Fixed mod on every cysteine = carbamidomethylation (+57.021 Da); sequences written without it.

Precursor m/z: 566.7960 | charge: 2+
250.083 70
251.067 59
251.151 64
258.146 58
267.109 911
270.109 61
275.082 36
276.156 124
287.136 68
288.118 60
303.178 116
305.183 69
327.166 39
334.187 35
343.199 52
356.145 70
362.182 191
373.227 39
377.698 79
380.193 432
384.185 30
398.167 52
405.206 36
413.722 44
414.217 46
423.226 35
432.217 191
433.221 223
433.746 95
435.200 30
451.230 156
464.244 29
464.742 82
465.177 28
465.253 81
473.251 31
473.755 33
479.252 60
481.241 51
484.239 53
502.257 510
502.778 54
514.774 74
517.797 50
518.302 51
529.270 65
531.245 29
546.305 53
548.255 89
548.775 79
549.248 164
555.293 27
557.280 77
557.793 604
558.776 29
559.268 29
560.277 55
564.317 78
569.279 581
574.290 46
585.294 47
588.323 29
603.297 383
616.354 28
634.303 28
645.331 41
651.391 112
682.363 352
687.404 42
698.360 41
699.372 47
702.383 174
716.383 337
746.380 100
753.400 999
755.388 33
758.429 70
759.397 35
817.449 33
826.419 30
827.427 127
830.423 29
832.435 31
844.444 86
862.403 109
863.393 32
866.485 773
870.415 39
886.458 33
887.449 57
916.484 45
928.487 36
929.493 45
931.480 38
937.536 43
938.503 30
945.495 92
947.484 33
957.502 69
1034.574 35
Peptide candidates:
  EHIAIHEAGR (prob. 99%)
PTMs: none; Molecular formula: C48H77N17O15; Monoisotopic mass: 1131.5785 Da; Error: -0.9 ppm; Intensity explained: 51%; Cleavages seen: 6 of 9; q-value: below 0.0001; Precursor neutral mass: 1131.577 Da; Stretches of unproven order: E1-H2, A8-R10
Peak identities:
* 251.15 = int(HI)
* 267.11 = b2
* 303.18 = y3
* 362.18 = b3-H2O
* 380.19 = b3
* 432.22 = y4
* 433.22 = b4-H2O
* 433.75 = y8++
* 451.23 = b4
* 546.31 = b5-H2O
* 557.79 = p-H2O++
* 564.32 = b5
* 569.28 = y5
* 682.36 = y6
* 753.40 = y7
* 830.42 = b7
* 866.49 = y8

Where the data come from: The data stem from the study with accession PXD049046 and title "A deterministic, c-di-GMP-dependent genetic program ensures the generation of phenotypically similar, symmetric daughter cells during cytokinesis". The sample comes from Myxococcus xanthus. Cells with biotin 100 µM and cephalexin 35 µg/ml for 4 h; RIPA lysis, streptavidin bead enrichment, on-bead trypsin digest, C18 desalting; nanoLC C18 40 min gradient, Orbitrap Exploris 480, data-dependent acquisition. Digestion enzyme: trypsin. The fragmentation method was HCD, and the measurements were made on Orbitrap Exploris 480.